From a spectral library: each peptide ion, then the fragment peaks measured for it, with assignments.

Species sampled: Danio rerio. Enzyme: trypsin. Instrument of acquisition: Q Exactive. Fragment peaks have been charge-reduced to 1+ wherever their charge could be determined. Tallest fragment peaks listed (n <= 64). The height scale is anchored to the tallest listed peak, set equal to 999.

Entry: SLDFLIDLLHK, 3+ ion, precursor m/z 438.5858
102.068 31
102.092 62
107.086 12
110.072 186 imm(H)
120.081 179 imm(F)
123.117 30
128.107 41
129.103 55 y1-H2O
130.087 35 y1-NH3
133.065 24
133.076 41
133.086 59
136.076 28
147.113 60 y1
156.077 47
165.048 16
173.128 999 a2
175.087 26
177.113 18
184.170 38
199.181 54 internal-LI-CO
201.123 149 b2
202.108 23
213.146 32
217.098 16
227.176 20 internal-LI
229.118 38 internal-LD
233.165 62 internal-FL-CO
235.108 461 internal-DF-CO
239.089 22
248.152 12
251.150 35 internal-LH
261.160 32 internal-FL
263.103 323 internal-DF
266.161 111 y2-H2O
267.001 25
284.171 242 y2
291.080 12
307.032 29
316.150 94 b3
322.096 17
342.202 56 internal-LID
362.218 11
364.234 14 internal-LLH
376.186 116 internal-LDF
393.072 19
394.128 25
396.898 15
397.081 35
397.256 76 y3
420.144 30
435.226 21 a4
455.286 30 internal-LIDL
463.218 28 b4
479.259 30 internal-DLLH
510.340 71 y4
557.322 12 y9++
564.346 19
592.343 28
607.357 14 y5-H2O
625.366 253 y5
720.441 20 y6-H2O
738.449 220 y6
851.533 150 y7
Confidence: high

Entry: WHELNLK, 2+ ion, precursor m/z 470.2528
100.076 27
101.071 110
102.055 48 imm(E)
110.071 253 imm(H)
120.081 176
129.102 636 y1-H2O
130.066 45
130.086 322 y1-NH3
132.081 49
136.076 393
143.118 30
147.113 405 y1
149.071 139
152.071 45
157.097 35
159.078 48
159.091 481 imm(W)
166.061 78
170.060 143
173.128 96
175.106 32
175.119 61
183.113 45
183.149 31
185.092 44
185.164 51
187.144 315
191.118 38
200.140 56 internal-LN-CO
201.123 61
215.139 56
223.108 63
224.118 87
226.120 36
228.135 50 internal-LN
260.197 167 y2
267.109 70 internal-HE
288.203 88
296.150 58 a2
307.119 77
324.146 286 b2
339.167 49 internal-ELN-H2O
345.202 81
357.176 79 internal-ELN
357.216 28 y3-NH3
374.236 61 y3
396.206 38
436.164 34
453.182 30
487.325 73 y4
579.325 36
607.314 59
616.367 206 y5
635.284 40
663.287 198 b5-NH3
680.314 54 b5
723.372 54
724.366 81
748.378 37
753.427 999 y6
776.374 34 b6-NH3
777.357 38
922.478 786
939.502 175 precursor
Confidence: fairly high

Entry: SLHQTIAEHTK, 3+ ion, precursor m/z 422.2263
101.071 75 imm(Q)
102.055 86 imm(E)
110.072 855 imm(H)
120.081 92
129.102 197 y1-H2O
130.086 83 y1-NH3
136.076 538
138.066 39
147.113 165 y1
155.093 41
156.076 58
173.092 52
173.128 566 a2
187.144 52
193.112 42 y3++
201.123 69 b2
221.103 51 internal-HT-H2O
230.149 34 y2-H2O
231.114 53
235.144 172
239.114 154 internal-HT
244.164 33
248.161 210 y2
249.099 96 internal-EH-H2O
252.631 60
267.108 62 internal-EH
275.143 100 b5-H2O++
283.150 36
320.136 52
320.172 76 b3-H2O
331.152 30
335.190 48
338.149 179
338.181 211 b3
349.160 49 internal-HQT-H2O
355.205 41
355.521 76 y9+++
367.172 78 internal-HQT
367.211 160 y3-H2O
385.218 265 y3
409.198 42
439.192 130 internal-AEHT
455.243 30 y8-H2O++
466.239 186 b4
496.249 71 y4-H2O
506.252 44
508.256 35
514.261 178 y4
521.280 246
524.262 39 y9-NH3++
531.242 249
539.294 160 a5
549.277 318 b5-H2O
566.296 61
567.288 632 b5
581.259 165
585.299 999 y5
617.339 82
634.364 182
652.377 268
680.331 100
698.386 56 y6
1045.525 54
1064.547 152 y9
Confidence: high

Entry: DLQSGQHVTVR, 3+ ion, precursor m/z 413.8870
101.071 123 imm(Q)
110.072 166 imm(H)
129.066 32
129.102 103
130.086 24
136.075 98
138.091 24
141.103 89
143.118 201
145.060 17 internal-SG
147.113 88
156.101 21
158.092 16 y1-NH3
162.087 15
170.092 17
171.077 31
171.113 104
173.128 22
175.119 185 y1
180.062 17
183.113 103
184.097 34
186.087 42 internal-GQ
187.143 19
197.090 29
198.087 26 internal-QS-H2O
199.071 23
201.123 999 a2
216.098 18 internal-QS
229.118 57 b2
237.134 18 internal-HV
243.095 127
256.142 24
257.161 16 y2-NH3
273.118 39 internal-QSG
274.187 29 y2
297.114 15
355.123 15
361.210 39 y6-H2O++
375.235 296 y3
392.152 19
402.527 23
410.174 19 internal-SGQH
416.174 23
474.302 221 y4
480.240 29
488.259 20
488.752 62
489.246 95
493.218 20
497.267 178 y9-H2O++
521.213 70
559.313 20
568.309 21
611.360 394 y5
620.271 35
653.332 19
683.948 17
722.391 67 y6-NH3
796.438 182 y7
883.472 256 y8
961.539 16
994.510 623 y9-NH3
1037.540 17
Confidence: high